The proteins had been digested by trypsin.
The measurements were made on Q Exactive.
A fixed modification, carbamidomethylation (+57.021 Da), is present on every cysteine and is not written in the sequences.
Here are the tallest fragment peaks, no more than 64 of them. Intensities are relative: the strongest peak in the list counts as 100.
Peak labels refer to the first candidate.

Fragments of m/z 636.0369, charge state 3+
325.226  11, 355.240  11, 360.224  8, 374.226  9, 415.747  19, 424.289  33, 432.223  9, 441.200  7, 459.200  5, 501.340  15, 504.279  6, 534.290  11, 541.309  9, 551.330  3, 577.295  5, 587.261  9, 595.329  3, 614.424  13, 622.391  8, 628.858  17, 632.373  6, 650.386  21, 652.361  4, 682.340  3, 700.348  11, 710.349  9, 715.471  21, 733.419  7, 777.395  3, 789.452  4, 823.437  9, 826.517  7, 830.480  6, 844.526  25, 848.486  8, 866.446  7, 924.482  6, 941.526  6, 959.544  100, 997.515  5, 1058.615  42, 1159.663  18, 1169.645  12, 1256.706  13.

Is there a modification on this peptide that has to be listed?
No, none.

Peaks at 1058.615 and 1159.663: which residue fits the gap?
A gap of 101.048 fits threonine (T), residue mass 101.048.

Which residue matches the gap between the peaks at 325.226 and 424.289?
Between the peaks lies a gap of 99.063, matching valine (V), for which the residue mass is 99.068.

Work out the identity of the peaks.
  501.340 y4
  614.424 y5
  715.471 y6
  844.526 y7
  959.544 y8
  1058.615 y9
  1159.663 y10
  1256.706 y11
  628.858 y11++
  325.226 b3
  424.289 b4
  650.386 b6
  374.226 b7++
  848.486 b8
  826.517 y7-H2O
  941.526 y8-H2O
  632.373 b6-H2O
  830.480 b8-H2O
  415.747 b8-H2O++
  622.391 a6

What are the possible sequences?
1) PVKVPEPTVDETIQILK	0.99

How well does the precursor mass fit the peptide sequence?
Error in ppm: +3.5 (calculated m/z 636.0347).

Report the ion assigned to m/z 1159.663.
The peak at m/z 1159.663 is the ion y10, which here means the last 10 residues (TVDETIQILK), charge 1+.

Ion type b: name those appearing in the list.
b3, b4, b6, b7 and b8.

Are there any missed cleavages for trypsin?
Missed sites: 1, after K3.